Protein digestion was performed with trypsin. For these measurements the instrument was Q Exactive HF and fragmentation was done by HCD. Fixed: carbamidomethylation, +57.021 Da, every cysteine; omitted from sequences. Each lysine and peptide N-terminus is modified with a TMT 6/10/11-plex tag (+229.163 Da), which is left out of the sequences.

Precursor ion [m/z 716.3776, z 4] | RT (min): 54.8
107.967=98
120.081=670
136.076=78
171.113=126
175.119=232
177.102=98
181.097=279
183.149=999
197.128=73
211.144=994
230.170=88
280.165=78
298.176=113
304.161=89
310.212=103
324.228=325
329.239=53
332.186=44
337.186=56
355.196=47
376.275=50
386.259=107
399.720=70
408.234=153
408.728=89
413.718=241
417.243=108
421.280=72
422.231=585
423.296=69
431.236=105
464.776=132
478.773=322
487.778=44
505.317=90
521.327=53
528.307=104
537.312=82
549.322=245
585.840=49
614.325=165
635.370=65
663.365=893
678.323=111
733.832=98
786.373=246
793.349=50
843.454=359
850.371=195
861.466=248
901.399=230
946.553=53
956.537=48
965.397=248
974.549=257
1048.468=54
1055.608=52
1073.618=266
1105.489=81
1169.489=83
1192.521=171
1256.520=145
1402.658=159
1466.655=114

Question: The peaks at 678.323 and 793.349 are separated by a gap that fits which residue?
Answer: A difference of 115.026 is observed; it matches aspartate (D), residue mass 115.027.

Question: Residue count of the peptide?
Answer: Number of residues: 24.

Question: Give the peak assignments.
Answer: y1 (175.119); y2 (304.161); y3 (417.243); y5 (678.323); y6 (793.349); y7 (850.371); y8 (965.397); y10 (1169.489); y11 (1256.520); y13 (1466.655); y13^2 (733.832); b1 (329.239); b2 (386.259); b3 (549.322); b4 (663.365); b6 (861.466); b7 (974.549); b8 (1073.618); y5-CH4SO (614.325); y7-CH4SO (786.373); y8-CH4SO (901.399); y9-CH4SO (1048.468); y10-CH4SO (1105.489); y11-CH4SO (1192.521); y13-CH4SO (1402.658); b6-H2O (843.454); b7-H2O (956.537); b8-H2O (1055.608); a3 (521.327); a4 (635.370); a7 (946.553); internal-PI-CO (183.149); internal-VP (197.128); internal-PI (211.144); internal-PIS-H2O (280.165); internal-PIS (298.176); internal-IVP (310.212); internal-PIL (324.228); internal-PISG (355.196); internal-PILP (421.280); internal-IVPI (423.296); imm. F (120.081); imm. Y (136.076); cleaved tag (230.170)

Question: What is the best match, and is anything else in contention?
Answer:
* VGYNPTIVPILPISGFN[Deamidated]GDNM[Oxidation]LER - secure

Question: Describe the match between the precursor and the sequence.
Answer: That is an error of -0.8 ppm, since the calculated m/z is 716.3782.

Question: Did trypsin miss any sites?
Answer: No site was missed.

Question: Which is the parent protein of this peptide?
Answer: Elongation factor 1-alpha (A0A2D1N515), residues 181 to 204.